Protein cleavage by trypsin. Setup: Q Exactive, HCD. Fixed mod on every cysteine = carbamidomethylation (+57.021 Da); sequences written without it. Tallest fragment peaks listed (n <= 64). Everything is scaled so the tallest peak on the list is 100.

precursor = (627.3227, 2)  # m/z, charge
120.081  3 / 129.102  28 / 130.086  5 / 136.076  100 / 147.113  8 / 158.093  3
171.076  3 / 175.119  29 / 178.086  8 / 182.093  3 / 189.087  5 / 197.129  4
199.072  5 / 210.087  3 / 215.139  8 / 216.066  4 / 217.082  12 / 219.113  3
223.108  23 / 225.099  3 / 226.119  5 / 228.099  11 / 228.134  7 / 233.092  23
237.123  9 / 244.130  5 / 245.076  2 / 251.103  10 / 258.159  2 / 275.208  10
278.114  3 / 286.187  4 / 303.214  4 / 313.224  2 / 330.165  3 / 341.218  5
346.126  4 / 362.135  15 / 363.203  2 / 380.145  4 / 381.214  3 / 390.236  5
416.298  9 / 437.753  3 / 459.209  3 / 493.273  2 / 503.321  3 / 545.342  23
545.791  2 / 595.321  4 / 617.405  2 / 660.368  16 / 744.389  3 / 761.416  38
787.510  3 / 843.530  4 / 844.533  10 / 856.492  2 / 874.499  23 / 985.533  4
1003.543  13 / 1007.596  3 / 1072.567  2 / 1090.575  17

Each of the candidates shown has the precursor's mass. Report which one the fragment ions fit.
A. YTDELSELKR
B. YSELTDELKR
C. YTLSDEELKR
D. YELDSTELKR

Option B, YSELTDELKR. b and y ions matched in the spectrum: 9 for A, 14 for B, 6 for C and 6 for D.

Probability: 0.99
Assigned peaks:
y1+ 175.119
y2+ 303.214
y3+ 416.298
y4+ 545.342
y5+ 660.368
y6+ 761.416
y6++ 381.214
y7+ 874.499
y7++ 437.753
y8+ 1003.543
y9+ 1090.575
y9++ 545.791
b2+ 251.103
b3+ 380.145
y1-NH3+ 158.093
y2-NH3+ 286.187
y6-NH3+ 744.389
y7-H2O+ 856.492
y8-H2O+ 985.533
y8-H2O++ 493.273
y9-H2O+ 1072.567
b2-H2O+ 233.092
b3-H2O+ 362.135
a2+ 223.108
internal SE-CO 189.087
internal LT-H2O 197.129
internal SE-H2O 199.072
internal LT 215.139
internal SE 217.082
internal DE 245.076
internal SEL 330.165
internal TDE 346.126
internal ELTD 459.209
imm. Y 136.076